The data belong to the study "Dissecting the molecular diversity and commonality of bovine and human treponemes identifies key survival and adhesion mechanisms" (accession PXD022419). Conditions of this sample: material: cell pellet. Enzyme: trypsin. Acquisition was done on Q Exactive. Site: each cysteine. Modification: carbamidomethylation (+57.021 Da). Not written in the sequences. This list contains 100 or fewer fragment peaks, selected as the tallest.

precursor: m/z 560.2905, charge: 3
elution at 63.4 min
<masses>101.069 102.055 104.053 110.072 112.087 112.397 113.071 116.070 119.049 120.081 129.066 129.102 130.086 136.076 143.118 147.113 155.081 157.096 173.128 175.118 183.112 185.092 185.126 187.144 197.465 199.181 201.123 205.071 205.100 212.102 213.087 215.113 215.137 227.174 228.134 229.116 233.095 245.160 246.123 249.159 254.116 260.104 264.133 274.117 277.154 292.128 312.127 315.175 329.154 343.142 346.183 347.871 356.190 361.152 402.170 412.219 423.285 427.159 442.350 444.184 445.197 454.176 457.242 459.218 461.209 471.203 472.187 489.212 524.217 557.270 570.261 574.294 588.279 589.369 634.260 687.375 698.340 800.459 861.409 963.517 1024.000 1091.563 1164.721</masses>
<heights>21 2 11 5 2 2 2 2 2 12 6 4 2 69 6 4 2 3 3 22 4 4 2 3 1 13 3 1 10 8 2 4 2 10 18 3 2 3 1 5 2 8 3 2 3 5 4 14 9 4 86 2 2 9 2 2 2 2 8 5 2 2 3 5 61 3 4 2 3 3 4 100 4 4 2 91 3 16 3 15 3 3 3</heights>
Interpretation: GAVQTMQYLIIDNGR (very high)
Elemental formula: C72H119N21O23S; Calculated monoisotopic mass: 1677.8508 Da; Precursor error: -0.7 ppm; Backbone bonds with an ion: 12 of 14; Protein match: Metallo-beta-lactamase domain-containing protein (HMPREF9195_00143, A0AA87NWC9); Stretches of unproven order: G1-A2, N13-G14
Assigned peaks: {"101.07": "a2", "104.05": "Imm-M", "112.09": "Imm-R-NH3", "129.07": "b2", "136.08": "Imm-Y", "175.12": "y1", "199.18": "int. LI-CO", "201.12": "int. ID-CO", "205.10": "int. TM-CO", "215.11": "y2-NH3", "227.17": "int. LI", "228.13": "b3", "229.12": "int. ID", "233.10": "int. TM", "249.16": "int. YL-CO", "260.10": "int. MQ", "264.13": "int. QY-CO", "277.15": "int. YL", "292.13": "int. QY", "329.15": "y3-NH3", "343.14": "int. QTM-H2O", "346.18": "y3", "356.19": "b4", "361.15": "int. QTM", "444.18": "y4-NH3", "457.24": "b5", "461.21": "y4", "489.21": "int. QTMQ", "524.22": "int. TMQY", "557.27": "y5-NH3", "570.26": "b6-H2O", "574.29": "y5", "588.28": "b6", "687.38": "y6", "800.46": "y7", "963.52": "y8"}